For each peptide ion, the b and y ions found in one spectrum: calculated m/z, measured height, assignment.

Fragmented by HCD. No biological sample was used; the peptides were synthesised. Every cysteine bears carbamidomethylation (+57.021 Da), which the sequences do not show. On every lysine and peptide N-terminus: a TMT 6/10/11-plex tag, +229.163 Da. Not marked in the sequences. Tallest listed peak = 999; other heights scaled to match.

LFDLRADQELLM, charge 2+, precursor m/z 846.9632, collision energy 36
150.058  70 [y1]
263.142  120 [y2]
343.254  240 [b1]
376.226  20 [y3]
473.290  20 [b6++]
490.323  90 [b2]
530.803  709 [b7++]
594.832  120 [b8++]
605.350  999 [b3]
659.354  899 [b9++]
715.896  649 [b10++]
718.434  80 [b4]
772.438  350 [b11++]
874.535  20 [b5]
975.493  30 [y8]
1060.599  60 [b7]
1088.577  480 [y9]
1203.604  30 [y10]
1317.700  50 [b9]
1350.672  60 [y11]
1430.784  20 [b10]

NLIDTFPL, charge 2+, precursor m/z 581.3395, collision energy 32
229.155  999 [y2]
344.213  30 [b1]
376.223  20 [y3]
457.297  110 [b2]
570.381  120 [b3]
685.408  360 [b4]
786.456  659 [b5]
933.524  410 [b6]

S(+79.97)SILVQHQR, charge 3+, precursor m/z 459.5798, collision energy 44
175.119  999 [y1]
220.622  180 [y3++]
284.651  10 [y4++]
303.178  619 [y2]
334.185  10 [y5++]
397.169  400 [b1]
440.236  739 [y3]
484.201  210 [b2]
568.295  669 [y4]
597.285  579 [b3]
667.363  350 [y5]
710.369  180 [b4]
780.448  100 [y6]
809.437  10 [b5]

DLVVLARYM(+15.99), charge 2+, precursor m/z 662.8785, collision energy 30
329.117  450 [y2]
345.197  999 [b1]
458.281  350 [b2]
498.824  839 [b7++]
557.350  519 [b3]
580.355  300 [b8++]
656.418  709 [b4]
669.339  160 [y5]
768.407  350 [y6]
769.502  190 [b5]
840.539  210 [b6]
867.476  180 [y7]
980.560  390 [y8]

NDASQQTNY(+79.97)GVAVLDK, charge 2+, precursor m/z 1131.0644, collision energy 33
344.213  110 [b1]
376.276  999 [y1]
459.240  360 [b2]
491.303  190 [y2]
530.277  120 [b3]
604.387  250 [y3]
617.309  100 [b4]
703.455  110 [y4]
745.368  150 [b5]
774.492  180 [y5]
873.426  130 [b6]
930.582  110 [y7]
974.474  70 [b7]
1088.517  60 [b8]
1173.612  50 [y8]
1287.655  40 [y9]
1331.547  40 [b9]
1388.702  60 [y10]
1487.636  60 [b11]
1558.674  40 [b12]
1657.742  40 [b13]
1731.852  40 [y13]
1802.889  30 [y14]
1885.853  50 [b15]

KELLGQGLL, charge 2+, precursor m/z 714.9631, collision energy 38
132.102  30 [y1]
245.186  40 [y2]
471.823  240 [b4++]
500.334  190 [b5++]
564.363  509 [b6++]
587.428  50 [b1]
592.874  999 [b7++]
649.416  200 [b8++]
716.471  70 [b2]
829.555  60 [b3]
942.639  50 [b4]
999.660  50 [b5]
1127.719  30 [b6]
1184.740  30 [b7]

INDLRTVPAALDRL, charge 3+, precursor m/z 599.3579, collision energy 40
132.102  20 [y1]
288.203  270 [y2]
343.254  140 [b1]
378.224  40 [y7++]
403.230  20 [y3]
421.258  80 [b5++]
457.297  100 [b2]
521.316  30 [b7++]
556.333  579 [y10++]
572.324  999 [b3]
587.351  30 [y5]
605.361  80 [b9++]
612.875  440 [y11++]
640.880  100 [b10++]
658.388  50 [y6]
685.408  60 [b4]
727.410  10 [y13++]
754.935  80 [b12++]
755.441  390 [y7]
854.509  30 [y8]
955.557  80 [y9]

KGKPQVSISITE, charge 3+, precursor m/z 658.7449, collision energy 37
148.060  336 [y1]
249.108  642 [y2]
294.218  31 [b1++]
501.357  122 [b3++]
587.428  71 [b1]
613.913  194 [b5++]
663.447  255 [b6++]
706.963  795 [b7++]
763.505  296 [b8++]
807.021  999 [b9++]
863.563  92 [b10++]
1001.707  31 [b3]

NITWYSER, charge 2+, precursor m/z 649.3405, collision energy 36
175.119  999 [y1]
344.213  629 [b1]
391.194  90 [y3]
457.297  390 [b2]
554.257  140 [y4]
558.345  769 [b3]
740.336  150 [y5]
744.424  579 [b4]
841.384  410 [y6]
907.488  370 [b5]
954.468  290 [y7]
994.520  190 [b6]
1123.562  280 [b7]

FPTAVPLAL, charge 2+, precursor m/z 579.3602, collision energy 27
132.102  30 [y1]
203.139  130 [y2]
316.223  10 [y3]
377.239  50 [b1]
413.276  390 [y4]
575.339  10 [b3]
646.376  240 [b4]
745.445  999 [b5]
955.581  80 [b7]
1026.619  30 [b8]

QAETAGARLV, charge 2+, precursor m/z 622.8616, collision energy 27
231.170  150 [y2]
358.229  539 [b1]
429.266  140 [b2]
507.780  999 [b8++]
515.330  80 [y5]
558.308  450 [b3]
564.322  420 [b9++]
586.367  80 [y6]
659.356  170 [b4]
687.415  380 [y7]
730.393  150 [b5]
787.415  110 [b6]
816.457  120 [y8]
858.452  110 [b7]
887.495  330 [y9]

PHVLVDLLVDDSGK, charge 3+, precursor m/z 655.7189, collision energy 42
232.645  110 [b2++]
282.179  370 [b3++]
338.721  300 [b4++]
376.276  120 [y1]
388.255  120 [b5++]
433.297  190 [y2]
445.768  999 [b6++]
464.282  350 [b2]
502.311  40 [b7++]
520.329  260 [y3]
563.350  310 [b3]
635.356  180 [y4]
676.434  140 [b4]
750.383  240 [y5]
775.503  50 [b5]
849.452  100 [y6]
890.530  280 [b6]
962.536  10 [y7]
1003.614  50 [b7]
1116.698  10 [b8]